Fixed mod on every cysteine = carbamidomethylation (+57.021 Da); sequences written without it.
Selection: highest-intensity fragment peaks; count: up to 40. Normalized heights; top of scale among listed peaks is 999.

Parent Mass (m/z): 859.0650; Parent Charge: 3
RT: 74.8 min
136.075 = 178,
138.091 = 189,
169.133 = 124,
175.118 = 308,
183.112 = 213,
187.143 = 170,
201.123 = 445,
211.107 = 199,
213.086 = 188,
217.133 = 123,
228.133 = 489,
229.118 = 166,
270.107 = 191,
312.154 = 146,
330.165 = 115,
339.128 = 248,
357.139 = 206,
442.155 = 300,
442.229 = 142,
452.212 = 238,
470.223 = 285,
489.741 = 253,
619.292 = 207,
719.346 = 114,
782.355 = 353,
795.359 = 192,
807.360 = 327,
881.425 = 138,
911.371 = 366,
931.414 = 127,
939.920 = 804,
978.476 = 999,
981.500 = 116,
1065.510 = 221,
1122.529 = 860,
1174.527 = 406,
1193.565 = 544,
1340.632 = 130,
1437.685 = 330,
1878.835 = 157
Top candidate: INPDGSIPDDNPFAGSPVYSYGHR (confidence 99%)
Theoretical neutral mass: 2574.1775 Da | Precursor error: -1.7 ppm | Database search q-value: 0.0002 | From protein: Putative PQQ dependent glucose 1-dehydrogenase (NVIE_023630, A0A060HMB7) | Organism: Nitrososphaera viennensis
Fragment matches: imm Y at 136.075, y1 at 175.118, SI-H2O internal at 183.112, SI internal at 201.123, b2-NH3 at 211.107, PD internal at 213.086, b2 at 228.133, PDG internal at 270.107, PDGS internal at 357.139, PDDN internal at 442.155, PDGSI internal at 470.223, y8++ at 489.741, y5 at 619.292, y13++ at 719.346, y6 at 782.355, y7 at 881.425, y17-NH3++ at 931.414, y17++ at 939.920, y8 at 978.476, y9 at 1065.510, y10 at 1122.529, y22++ at 1174.527, y11 at 1193.565, y12 at 1340.632, y13 at 1437.685, y17 at 1878.835

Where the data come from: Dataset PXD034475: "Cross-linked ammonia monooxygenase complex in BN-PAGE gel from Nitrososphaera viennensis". The sample originates from Nitrososphaera viennensis EN76. The peptides result from digestion with trypsin. The peptide ions were fragmented by HCD; the mass spectrometer was Q Exactive HF.